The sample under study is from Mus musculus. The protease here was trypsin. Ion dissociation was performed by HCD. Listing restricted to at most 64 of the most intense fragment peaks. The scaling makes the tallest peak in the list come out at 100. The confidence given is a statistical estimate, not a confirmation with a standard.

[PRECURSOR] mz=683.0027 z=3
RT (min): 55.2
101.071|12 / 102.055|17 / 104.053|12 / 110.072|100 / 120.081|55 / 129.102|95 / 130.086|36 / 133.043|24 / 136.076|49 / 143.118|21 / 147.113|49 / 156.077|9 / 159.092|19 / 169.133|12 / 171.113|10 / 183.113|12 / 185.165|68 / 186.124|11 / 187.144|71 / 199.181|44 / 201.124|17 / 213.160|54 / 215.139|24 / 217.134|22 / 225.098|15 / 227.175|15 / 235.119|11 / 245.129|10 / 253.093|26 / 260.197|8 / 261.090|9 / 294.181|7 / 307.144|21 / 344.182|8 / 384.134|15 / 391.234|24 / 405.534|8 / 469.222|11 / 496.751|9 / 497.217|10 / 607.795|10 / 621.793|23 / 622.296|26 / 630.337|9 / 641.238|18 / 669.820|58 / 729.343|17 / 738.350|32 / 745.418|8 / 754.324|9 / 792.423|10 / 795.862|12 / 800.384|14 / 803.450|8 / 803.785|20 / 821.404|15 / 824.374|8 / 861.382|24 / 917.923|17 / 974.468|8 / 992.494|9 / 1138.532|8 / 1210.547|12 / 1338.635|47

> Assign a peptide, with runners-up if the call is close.
VLIMDHPSMRILSSC[+57.0215]C[+57.0215]K
Assignment confidence: near certain

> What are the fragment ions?
147.113: y1, 307.144: y2, 641.238: y5, 754.324: y6, 1338.635: y11, 669.820: y11^2+, 738.350: y12^2+, 795.862: y13^2+, 861.382: y14^2+, 917.923: y15^2+, 974.468: y16^2+, 213.160: b2, 129.102: y1-H2O, 130.086: y1-NH3, 729.343: y12-H2O^2+, 185.165: a2, 384.134: internal MDH, 497.217: internal IMDH, 104.053: M immonium, 110.072: H immonium, 133.043: C(cam) immonium